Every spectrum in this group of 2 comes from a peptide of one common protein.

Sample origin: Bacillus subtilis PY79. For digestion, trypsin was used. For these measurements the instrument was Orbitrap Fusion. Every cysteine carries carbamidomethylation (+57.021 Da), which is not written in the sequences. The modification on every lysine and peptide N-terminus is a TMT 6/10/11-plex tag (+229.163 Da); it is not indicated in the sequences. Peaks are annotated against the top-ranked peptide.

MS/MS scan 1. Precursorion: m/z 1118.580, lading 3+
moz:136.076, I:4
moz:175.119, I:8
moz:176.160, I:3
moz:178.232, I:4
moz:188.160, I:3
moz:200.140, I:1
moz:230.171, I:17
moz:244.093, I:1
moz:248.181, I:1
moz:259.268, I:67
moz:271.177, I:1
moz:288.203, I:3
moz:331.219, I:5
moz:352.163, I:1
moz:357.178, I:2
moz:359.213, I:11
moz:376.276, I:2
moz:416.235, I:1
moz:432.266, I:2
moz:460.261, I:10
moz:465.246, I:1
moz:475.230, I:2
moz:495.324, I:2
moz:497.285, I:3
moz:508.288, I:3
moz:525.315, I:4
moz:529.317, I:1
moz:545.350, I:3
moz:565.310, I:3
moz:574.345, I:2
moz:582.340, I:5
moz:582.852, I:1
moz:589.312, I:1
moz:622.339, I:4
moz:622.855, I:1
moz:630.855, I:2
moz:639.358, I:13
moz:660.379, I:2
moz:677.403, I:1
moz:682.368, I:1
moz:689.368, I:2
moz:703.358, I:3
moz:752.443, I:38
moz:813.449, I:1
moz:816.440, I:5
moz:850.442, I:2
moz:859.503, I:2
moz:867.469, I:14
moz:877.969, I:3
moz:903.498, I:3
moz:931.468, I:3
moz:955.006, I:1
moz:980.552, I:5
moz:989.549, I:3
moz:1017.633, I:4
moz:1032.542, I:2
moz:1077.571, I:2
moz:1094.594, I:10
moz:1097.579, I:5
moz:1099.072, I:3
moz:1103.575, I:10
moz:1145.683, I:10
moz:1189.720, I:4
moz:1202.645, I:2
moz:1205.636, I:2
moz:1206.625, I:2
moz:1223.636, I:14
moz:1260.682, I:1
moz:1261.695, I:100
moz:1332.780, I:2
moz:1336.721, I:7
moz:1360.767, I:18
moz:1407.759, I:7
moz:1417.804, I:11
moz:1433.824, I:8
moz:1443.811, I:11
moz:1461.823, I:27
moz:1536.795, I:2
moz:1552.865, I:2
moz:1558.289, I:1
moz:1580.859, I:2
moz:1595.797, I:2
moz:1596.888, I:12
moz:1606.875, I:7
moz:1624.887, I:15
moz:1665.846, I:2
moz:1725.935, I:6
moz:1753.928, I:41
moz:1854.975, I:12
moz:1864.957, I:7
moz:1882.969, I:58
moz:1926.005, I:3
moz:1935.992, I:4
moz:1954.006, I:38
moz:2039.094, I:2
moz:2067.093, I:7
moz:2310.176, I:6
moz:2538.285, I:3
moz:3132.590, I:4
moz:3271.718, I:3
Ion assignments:
* 175.119 = y1 +R
* 288.203 = y2 +L
* 589.312 = y5 +PGM(ox)
* 703.358 = y7 +GG
* 816.440 = y8 +I
* 931.468 = y9 +D
* 359.213 = b1 +E
* 460.261 = b2 +T
* 660.379 = b4 +IS
* 1017.633 = b5 +K
* 1261.695 = b7 +ED
* 1360.767 = b8 +V
* 1461.823 = b9 +T
* 1624.887 = b10 +Y
* 1753.928 = b11 +E
* 1882.969 = b12 +E
* 1954.006 = b13 +A
* 2067.093 = b14 +I
* 2310.176 = b16 +EN
* 2538.285 = b18 +ID
* 271.177 = y2-NH3
* 475.230 = y4-NH3
* 525.315 = y5-CH4SO
* 582.340 = y6-CH4SO
* 639.358 = y7-CH4SO
* 752.443 = y8-CH4SO
* 867.469 = y9-CH4SO
* 980.552 = y10-CH4SO
* 1094.594 = y11-CH4SO
* 1223.636 = y12-CH4SO
* 1336.721 = y13-CH4SO
* 1407.759 = y14-CH4SO
* 1536.795 = y15-CH4SO
* 1665.846 = y16-CH4SO
* 1443.811 = b9-H2O
* 1606.875 = b10-H2O
* 1864.957 = b12-H2O
* 1935.992 = b13-H2O
* 331.219 = a1
* 432.266 = a2
* 545.350 = a3
* 1332.780 = a8
* 1433.824 = a9
* 1596.888 = a10
* 1725.935 = a11
* 1854.975 = a12
* 1926.005 = a13
* 2039.094 = a14
* 244.093 = int(EN)
* 357.178 = int(IEN)
* 689.368 = int(SKED)
* 136.076 = Imm-Y
* 230.171 = whole tag
Proposed sequence: ETISKEDVTYEEAIENIDIGGPGM(ox)LR (0.99)

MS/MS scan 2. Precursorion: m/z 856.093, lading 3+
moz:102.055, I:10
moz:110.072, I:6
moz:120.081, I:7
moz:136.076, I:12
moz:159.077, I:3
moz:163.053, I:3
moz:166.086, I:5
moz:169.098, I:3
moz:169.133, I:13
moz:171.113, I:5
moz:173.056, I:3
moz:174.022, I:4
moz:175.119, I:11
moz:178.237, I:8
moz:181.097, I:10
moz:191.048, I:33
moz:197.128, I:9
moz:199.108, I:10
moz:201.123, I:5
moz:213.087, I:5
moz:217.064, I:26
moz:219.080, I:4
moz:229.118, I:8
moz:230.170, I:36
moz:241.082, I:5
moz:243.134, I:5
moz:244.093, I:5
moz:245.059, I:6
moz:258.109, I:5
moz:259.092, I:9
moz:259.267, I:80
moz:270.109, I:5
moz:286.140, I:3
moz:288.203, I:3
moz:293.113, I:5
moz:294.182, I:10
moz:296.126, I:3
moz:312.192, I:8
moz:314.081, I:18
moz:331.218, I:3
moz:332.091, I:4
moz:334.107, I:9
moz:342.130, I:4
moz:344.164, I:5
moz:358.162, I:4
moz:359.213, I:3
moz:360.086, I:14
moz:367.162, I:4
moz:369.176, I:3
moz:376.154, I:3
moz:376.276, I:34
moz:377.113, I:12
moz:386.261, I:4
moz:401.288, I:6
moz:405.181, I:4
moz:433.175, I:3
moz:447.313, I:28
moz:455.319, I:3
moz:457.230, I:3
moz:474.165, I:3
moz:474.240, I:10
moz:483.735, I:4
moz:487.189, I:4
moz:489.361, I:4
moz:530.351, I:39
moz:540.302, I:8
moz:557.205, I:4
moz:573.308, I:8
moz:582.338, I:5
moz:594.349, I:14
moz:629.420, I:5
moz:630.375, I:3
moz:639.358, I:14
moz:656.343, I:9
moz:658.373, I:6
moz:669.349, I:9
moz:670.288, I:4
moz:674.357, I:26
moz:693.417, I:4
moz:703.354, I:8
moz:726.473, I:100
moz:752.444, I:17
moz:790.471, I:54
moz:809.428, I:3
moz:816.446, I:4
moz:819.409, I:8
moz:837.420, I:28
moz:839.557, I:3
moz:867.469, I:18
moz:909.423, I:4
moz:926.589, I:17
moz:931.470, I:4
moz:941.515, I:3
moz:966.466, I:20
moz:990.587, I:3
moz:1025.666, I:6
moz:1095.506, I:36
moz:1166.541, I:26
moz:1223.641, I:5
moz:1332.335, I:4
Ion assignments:
* 175.119 = y1 +R
* 288.203 = y2 +L
* 703.354 = y7
* 816.446 = y8 +I
* 931.470 = y9 +D
* 359.213 = b1 +E
* 474.240 = b2 +D
* 573.308 = b3 +V
* 674.357 = b4 +T
* 837.420 = b5 +Y
* 966.466 = b6 +E
* 1095.506 = b7 +E
* 1166.541 = b8 +A
* 582.338 = y6-CH4SO
* 639.358 = y7-CH4SO
* 752.444 = y8-CH4SO
* 867.469 = y9-CH4SO
* 457.230 = y9-H2O²⁺
* 1223.641 = y12-CH4SO
* 656.343 = b4-H2O
* 819.409 = b5-H2O
* 331.218 = a1
* 809.428 = a5
* 102.055 = Imm-E
* 136.076 = Imm-Y
* 230.170 = whole tag
Proposed sequence: EDVTYEEAIENIDIGGPGM(ox)LR (0.99)

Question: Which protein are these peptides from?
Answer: Bifunctional purine biosynthesis protein PurH (purH, P12048).

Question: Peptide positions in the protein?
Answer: ETISKEDVTYEEAIENIDIGGPGMLR (108-133), EDVTYEEAIENIDIGGPGMLR (113-133).

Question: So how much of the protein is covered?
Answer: 26 of 512 residues (5%).